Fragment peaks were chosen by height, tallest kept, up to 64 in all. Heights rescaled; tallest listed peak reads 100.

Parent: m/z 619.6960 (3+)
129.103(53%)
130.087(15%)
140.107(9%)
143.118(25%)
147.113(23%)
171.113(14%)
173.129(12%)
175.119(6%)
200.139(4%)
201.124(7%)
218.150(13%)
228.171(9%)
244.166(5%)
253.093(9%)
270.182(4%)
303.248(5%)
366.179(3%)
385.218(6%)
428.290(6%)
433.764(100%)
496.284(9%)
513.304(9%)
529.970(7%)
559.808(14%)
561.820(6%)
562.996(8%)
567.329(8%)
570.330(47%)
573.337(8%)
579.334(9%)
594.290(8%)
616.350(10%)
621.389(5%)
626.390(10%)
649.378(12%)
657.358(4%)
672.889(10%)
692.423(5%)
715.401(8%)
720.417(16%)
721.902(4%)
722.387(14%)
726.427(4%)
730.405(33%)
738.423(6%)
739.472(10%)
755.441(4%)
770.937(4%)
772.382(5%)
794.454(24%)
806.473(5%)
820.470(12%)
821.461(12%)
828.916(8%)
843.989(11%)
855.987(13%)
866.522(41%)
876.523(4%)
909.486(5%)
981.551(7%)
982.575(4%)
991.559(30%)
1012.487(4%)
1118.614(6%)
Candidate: GIVKDIIHDPGRGAPLAK
Posterior probability: 99%
Modified residues: none | Chemical formula: C83H141N25O23 | Monoisotopic mass: 1856.0632 Da | Mass error: +1.6 ppm | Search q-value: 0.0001 | Organism: Homo sapiens | Measured neutral mass: 1856.066 Da | Stretches of unproven order: G1-I2, P10-A14, P15-L16
Peak labels: [(433.764, "y9^2"), (129.103, "y1-18"), (866.522, "y9"), (730.405, "y14^2"), (991.559, "b9"), (143.118, "a2"), (794.454, "y15^2"), (147.113, "y1"), (130.087, "y1-17"), (171.113, "b2"), (559.808, "y11^2"), (218.150, "y2"), (855.987, "b17^2"), (820.470, "b16^2"), (843.989, "y16^2"), (739.472, "b7"), (616.350, "y12^2"), (672.889, "y13^2"), (626.390, "b6"), (513.304, "b5"), (228.171, "internal VK"), (496.284, "b9^2"), (253.093, "internal HD"), (715.401, "b14^2"), (562.996, "y16^3"), (201.124, "y2-17"), (981.551, "y10"), (529.970, "y15^3"), (428.290, "y4"), (1118.614, "y11"), (200.139, "y2-18"), (270.182, "b3"), (876.523, "b8"), (366.179, "internal IHD")]

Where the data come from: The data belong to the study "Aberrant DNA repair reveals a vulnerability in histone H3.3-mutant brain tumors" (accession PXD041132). This one is from Homo sapiens. Sample details: strain: U2OS; material: cells (histone gel bands from total extract). Proteins were subjected to digestion with trypsin. Instrument: Q Exactive HF (fragmentation by HCD).